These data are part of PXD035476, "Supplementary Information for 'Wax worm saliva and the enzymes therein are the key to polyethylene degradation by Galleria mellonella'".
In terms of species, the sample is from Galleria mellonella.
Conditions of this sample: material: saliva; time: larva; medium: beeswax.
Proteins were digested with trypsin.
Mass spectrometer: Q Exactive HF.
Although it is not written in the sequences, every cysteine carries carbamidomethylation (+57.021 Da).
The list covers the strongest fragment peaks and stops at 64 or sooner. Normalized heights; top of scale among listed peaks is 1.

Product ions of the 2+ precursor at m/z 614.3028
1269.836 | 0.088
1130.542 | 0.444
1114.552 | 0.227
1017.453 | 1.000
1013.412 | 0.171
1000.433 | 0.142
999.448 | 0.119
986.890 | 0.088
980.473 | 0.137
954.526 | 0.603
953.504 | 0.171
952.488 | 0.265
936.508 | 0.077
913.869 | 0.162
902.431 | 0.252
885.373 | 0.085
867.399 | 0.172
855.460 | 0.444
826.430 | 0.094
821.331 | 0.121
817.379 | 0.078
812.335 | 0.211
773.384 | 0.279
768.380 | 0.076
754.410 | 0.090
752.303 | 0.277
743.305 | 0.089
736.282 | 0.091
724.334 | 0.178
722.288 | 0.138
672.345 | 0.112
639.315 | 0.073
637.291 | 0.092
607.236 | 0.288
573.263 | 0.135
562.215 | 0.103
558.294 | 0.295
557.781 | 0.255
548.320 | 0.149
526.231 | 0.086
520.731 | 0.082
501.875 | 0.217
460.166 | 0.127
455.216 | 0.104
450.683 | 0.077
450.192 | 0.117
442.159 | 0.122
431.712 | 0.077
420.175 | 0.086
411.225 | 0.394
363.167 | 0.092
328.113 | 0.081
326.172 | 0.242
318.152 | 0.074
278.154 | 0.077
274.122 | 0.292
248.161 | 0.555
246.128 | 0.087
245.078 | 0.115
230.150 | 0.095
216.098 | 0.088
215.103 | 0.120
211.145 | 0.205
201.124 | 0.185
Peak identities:
248.161 → y2
411.225 → y3
558.294 → y4
672.345 → y5
773.384 → y6
902.431 → y7
1017.453 → y8
1130.542 → y9
211.145 → b2
326.172 → b3
455.216 → b4
817.379 → b7
230.150 → y2-H2O
999.448 → y8-H2O
1000.433 → y8-NH3
363.167 → int TNF
460.166 → int DETN
526.231 → int TNFY
Best hit: PIDETNFYTK
How sure: high, 99%
Modifications: none; Calculated monoisotopic mass: 1226.5819 Da; Intensity explained: 40%; Bond coverage: 8 of 9; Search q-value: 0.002; Order taken from the database: T9-K10